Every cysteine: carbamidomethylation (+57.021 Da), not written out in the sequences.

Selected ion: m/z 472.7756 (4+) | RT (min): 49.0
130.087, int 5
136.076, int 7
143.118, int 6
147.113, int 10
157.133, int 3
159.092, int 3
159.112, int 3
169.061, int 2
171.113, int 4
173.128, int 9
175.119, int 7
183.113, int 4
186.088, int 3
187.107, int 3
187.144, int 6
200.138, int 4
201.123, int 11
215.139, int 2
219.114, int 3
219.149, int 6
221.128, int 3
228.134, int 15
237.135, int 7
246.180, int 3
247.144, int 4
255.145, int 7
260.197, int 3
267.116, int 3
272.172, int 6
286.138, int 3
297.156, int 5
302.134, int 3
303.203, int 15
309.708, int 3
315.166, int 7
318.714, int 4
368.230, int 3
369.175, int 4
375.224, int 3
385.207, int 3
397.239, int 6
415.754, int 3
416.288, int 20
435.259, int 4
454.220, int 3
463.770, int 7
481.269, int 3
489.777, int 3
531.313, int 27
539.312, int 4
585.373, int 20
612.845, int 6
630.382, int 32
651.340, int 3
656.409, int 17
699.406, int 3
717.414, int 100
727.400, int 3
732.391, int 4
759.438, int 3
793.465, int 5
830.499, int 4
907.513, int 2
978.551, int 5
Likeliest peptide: VKVHTVFVANHALSLPR
Conf.: very likely
Calculated monoisotopic mass: 1887.0843 Da; Error: -5.8 ppm; Protein's organism: Myxococcus xanthus
Ions assigned: y1 +R (175.12) | y2 +P (272.17) | y5 +LSL (585.37) | y6 +A (656.41) | y7 +H (793.47) | y7++ (397.24) | y8 +N (907.51) | y9 +A (978.55) | y9++ (489.78) | y10++ +V (539.31) | y11++ +F (612.85) | y2-NH3 (255.15) | y3-NH3 (368.23) | y4-NH3++ (228.13) | y9-NH3++ (481.27)
Likely interfering peptide: GGLSVDIGVK/2 at m/z 472.77, with y1 (147.11) | y2 (246.18) | y3 (303.20) | b4 (315.17) | y4 (416.29) | y5 (531.31) | y6 (630.38) | y7 (717.41) | y8 (830.50)

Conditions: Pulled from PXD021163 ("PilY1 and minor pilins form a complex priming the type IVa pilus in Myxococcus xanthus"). Sampled organism(s): Myxococcus xanthus DK 1622. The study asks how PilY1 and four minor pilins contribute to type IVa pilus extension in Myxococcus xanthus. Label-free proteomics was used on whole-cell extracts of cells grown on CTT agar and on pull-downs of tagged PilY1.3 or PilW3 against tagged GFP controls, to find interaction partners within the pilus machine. Experimental condition: strain: DK1622 derivative. Protease: trypsin. Acquisition was done on Q Exactive.